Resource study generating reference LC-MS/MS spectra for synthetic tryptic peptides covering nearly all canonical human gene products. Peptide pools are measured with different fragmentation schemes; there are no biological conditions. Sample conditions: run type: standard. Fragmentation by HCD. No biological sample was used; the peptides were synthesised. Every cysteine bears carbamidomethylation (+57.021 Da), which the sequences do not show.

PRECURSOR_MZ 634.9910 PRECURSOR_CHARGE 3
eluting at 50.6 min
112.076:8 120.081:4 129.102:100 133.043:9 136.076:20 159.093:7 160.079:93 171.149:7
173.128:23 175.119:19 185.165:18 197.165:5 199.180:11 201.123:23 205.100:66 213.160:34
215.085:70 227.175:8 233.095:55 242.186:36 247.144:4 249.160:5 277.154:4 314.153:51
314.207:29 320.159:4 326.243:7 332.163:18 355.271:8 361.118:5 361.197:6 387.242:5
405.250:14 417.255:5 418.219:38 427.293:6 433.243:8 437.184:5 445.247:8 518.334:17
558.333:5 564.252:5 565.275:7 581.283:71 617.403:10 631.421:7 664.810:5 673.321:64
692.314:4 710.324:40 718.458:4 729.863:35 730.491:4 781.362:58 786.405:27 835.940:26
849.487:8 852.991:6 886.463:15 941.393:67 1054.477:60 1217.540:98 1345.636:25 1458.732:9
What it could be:
  MTVLLKYLCAEYGWR (prob. 99%)
Theoretical neutral mass: 1901.9532 Da; Backbone bonds with an ion: 14 of 14; Observed mass: 1901.951 Da; Order not shown by the fragments: none
Peak identities:
175.119 y1
361.197 y2
418.219 y3
581.283 y4
710.324 y5
781.362 y6
941.393 y7
1054.477 y8
1217.540 y9
1345.636 y10
673.321 y10 2+
729.863 y11 2+
786.405 y12 2+
835.940 y13 2+
886.463 y14 2+
233.095 b2
332.163 b3
445.247 b4
558.333 b5
849.487 b7
564.252 y4-NH3
692.314 y5-H2O
664.810 y10-NH3 2+
215.085 b2-H2O
314.153 b3-H2O
205.100 a2
417.255 a4
173.128 TV-CO internal
185.165 VL-CO internal
199.180 LL-CO internal
201.123 TV internal
213.160 VL internal
227.175 LL internal
242.186 LK internal
249.160 YL-CO internal
277.154 YL internal
314.207 TVL internal
326.243 VLL internal
355.271 LLK internal
361.118 CAE internal
405.250 LKY internal
427.293 TVLL internal
437.184 YLC internal
518.334 LLKY internal
133.043 imm C(cam)
136.076 imm Y
159.093 imm W